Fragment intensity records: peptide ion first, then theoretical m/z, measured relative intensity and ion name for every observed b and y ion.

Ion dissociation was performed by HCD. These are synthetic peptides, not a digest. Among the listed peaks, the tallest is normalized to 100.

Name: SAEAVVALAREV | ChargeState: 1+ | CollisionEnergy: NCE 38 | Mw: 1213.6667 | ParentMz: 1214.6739
m/z | 相対強度 | 帰属
--- | --- | ---
159.076 | 25 | b2
288.119 | 48 | b3
359.156 | 100 | b4
403.230 | 10 | y3
458.225 | 69 | b5
474.267 | 10 | y4
557.293 | 23 | b6
587.351 | 6 | y5
628.330 | 20 | b7
658.388 | 7 | y6
741.414 | 3 | b8
757.457 | 6 | y7
856.525 | 3 | y8
927.562 | 25 | y9
968.552 | 14 | b10
1097.595 | 7 | b11

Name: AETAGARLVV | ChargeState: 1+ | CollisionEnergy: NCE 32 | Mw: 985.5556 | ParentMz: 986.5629
m/z | 相対強度 | 帰属
--- | --- | ---
302.135 | 12 | b3
430.193 | 7 | b5
486.340 | 6 | y4
501.230 | 13 | b6
614.398 | 6 | y6
657.331 | 54 | b7
770.416 | 19 | b8
786.483 | 100 | y8
869.484 | 56 | b9

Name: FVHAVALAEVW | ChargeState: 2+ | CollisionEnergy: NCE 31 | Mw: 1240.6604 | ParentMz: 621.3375
m/z | 相対強度 | 帰属
--- | --- | ---
205.097 | 100 | y1
247.144 | 2 | b2
304.166 | 40 | y2
369.719 | 2 | b7^2+
384.203 | 12 | b3
405.237 | 7 | b8^2+
455.240 | 31 | b4
469.758 | 5 | b9^2+
498.269 | 2 | y9^2+
554.309 | 32 | b5
625.346 | 43 | b6
738.430 | 50 | b7
809.467 | 58 | b8
938.509 | 98 | b9
995.531 | 1 | y9
1037.578 | 21 | b10